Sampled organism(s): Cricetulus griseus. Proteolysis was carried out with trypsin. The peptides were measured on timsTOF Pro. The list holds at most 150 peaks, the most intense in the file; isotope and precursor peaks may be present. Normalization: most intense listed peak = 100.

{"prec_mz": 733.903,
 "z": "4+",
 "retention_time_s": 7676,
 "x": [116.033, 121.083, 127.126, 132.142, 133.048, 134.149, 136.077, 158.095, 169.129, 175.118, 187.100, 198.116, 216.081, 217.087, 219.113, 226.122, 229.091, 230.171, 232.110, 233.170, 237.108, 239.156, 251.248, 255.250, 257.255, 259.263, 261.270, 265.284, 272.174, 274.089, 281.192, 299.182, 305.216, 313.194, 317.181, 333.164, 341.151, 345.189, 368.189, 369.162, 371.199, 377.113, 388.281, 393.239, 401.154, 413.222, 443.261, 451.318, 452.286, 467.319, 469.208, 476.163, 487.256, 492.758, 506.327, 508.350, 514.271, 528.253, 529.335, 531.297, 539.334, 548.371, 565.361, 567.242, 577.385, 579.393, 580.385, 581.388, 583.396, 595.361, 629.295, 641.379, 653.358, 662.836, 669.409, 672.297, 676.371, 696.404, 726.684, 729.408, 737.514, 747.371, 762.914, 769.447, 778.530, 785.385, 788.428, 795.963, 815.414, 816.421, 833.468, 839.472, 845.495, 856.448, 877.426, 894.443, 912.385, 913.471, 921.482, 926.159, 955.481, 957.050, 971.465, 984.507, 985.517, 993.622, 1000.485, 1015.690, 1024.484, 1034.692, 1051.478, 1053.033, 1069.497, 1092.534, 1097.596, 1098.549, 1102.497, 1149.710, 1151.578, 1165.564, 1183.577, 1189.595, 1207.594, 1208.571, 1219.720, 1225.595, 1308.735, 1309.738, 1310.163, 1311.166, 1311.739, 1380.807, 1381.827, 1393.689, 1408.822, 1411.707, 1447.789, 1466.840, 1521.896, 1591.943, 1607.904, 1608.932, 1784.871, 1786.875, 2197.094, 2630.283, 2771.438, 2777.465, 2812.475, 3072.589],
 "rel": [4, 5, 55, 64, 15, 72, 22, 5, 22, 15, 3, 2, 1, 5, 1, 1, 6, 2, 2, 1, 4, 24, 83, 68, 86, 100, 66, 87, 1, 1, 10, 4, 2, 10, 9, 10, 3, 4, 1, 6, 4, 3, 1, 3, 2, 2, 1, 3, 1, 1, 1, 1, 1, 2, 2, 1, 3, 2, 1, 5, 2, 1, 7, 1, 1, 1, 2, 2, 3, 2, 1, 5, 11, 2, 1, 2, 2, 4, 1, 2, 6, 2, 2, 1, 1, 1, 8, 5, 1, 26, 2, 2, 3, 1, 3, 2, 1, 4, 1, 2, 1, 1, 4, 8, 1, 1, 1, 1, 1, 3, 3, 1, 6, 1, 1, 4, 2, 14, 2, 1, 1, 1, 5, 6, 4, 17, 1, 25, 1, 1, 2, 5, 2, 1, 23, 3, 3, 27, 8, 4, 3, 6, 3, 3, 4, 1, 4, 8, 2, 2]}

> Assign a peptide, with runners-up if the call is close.
1) [+304.2071]-K[+304.2071]PVTDC[+57.0215]VISVPSFFTDAERR (confidence 99%)

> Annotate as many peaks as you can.
ion	m/z
reporter ion	134.149
reporter ion	132.142
reporter ion	127.126
b6	1309.738
b7	1408.822
y10	1225.595
y1	175.118
b5	1149.710
b8	1521.896
y10-NH3	1208.571
b9	1608.932
b1	737.514
y1-NH3	158.095
y10-H2O	1207.594
y4	531.297
b9-H2O 2+	795.963
b7-NH3 2+	696.404
y19 2+	1098.549
y12	1411.707
y7-NH3	877.426
b4	1034.692
b10-H2O 2+	845.495
y4-NH3	514.271
intact tag	305.216
y6	747.371
precursor-H2O 4+	729.408
y11 2+	662.836
y7	894.443
y5-NH3	629.295
y12-H2O	1393.689
y17 2+	1000.485
y8-NH3	1024.484
b3 2+	467.319
Likely interfering peptide: [+304.2071]-FSGGYPALMDC[+57.0215]MNK[+304.2071], 3+, precursor 733.70. Ions: y1 451.318, y2 565.361, b4 653.358, b5 816.421, b6 913.471, y5 971.465, b7 984.507, b8 1097.596, y6 1102.497